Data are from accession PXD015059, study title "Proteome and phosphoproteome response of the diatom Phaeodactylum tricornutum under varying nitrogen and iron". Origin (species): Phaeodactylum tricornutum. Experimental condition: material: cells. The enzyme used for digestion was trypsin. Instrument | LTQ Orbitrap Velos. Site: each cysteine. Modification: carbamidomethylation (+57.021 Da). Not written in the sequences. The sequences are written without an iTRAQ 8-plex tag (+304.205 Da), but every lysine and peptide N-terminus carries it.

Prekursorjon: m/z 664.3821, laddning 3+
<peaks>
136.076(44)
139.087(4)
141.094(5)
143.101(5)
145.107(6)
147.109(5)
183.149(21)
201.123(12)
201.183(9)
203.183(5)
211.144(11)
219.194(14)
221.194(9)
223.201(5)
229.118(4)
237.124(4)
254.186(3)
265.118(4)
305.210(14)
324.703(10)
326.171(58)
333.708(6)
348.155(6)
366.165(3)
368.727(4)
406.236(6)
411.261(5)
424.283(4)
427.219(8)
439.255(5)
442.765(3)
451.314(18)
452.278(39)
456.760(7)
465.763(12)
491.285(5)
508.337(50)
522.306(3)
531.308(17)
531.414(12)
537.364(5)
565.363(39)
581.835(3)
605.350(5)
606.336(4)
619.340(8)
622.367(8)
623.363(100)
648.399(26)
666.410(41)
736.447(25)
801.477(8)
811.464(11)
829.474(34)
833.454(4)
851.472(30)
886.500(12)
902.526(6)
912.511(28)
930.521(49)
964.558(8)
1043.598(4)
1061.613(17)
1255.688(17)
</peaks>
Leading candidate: FITYTPLDLN[Deamidated]GK
Confidence in the match: 99%
Other possibilities: nothing close
Modified residues: deamidation on N10; Formula: C79[13C]14H147N19[15N]2O26; Calculated mass: 1990.1237 Da; Precursor error: +0.4 ppm; Explained intensity: 82%; Cleavages seen: 11 of 11; Species: Phaeodactylum tricornutum; Residues the ladder does not order: none
Peaks accounted for:
| m/z | ion |
|---|---|
| 136.08 | immonium Y |
| 183.15 | internal PL-28 |
| 201.12 | internal LD-28 |
| 211.14 | internal PL |
| 229.12 | internal LD |
| 237.12 | internal TY-28 |
| 265.12 | internal TY |
| 305.21 | whole tag |
| 326.17 | internal PLD |
| 348.16 | internal TYT-18 |
| 366.17 | internal TYT |
| 368.73 | y4(2+) |
| 424.28 | a1 |
| 427.22 | internal TPLD |
| 439.26 | internal PLDL |
| 451.31 | y1 |
| 452.28 | b1 |
| 508.34 | y2 |
| 522.31 | y7-18(2+) |
| 531.31 | y7(2+) |
| 537.36 | a2 |
| 565.36 | b2 |
| 581.84 | y8(2+) |
| 605.35 | y3-18 |
| 606.34 | y3-17 |
| 623.36 | y3 |
| 648.40 | b3-18 |
| 666.41 | b3 |
| 736.45 | y4 |
| 801.48 | a4 |
| 811.46 | b4-18 |
| 829.47 | b4 |
| 851.47 | y5 |
| 902.53 | a5 |
| 912.51 | b5-18 |
| 930.52 | b5 |
| 964.56 | y6 |
| 1043.60 | y7-18 |
| 1061.61 | y7 |
| 1255.69 | b8 |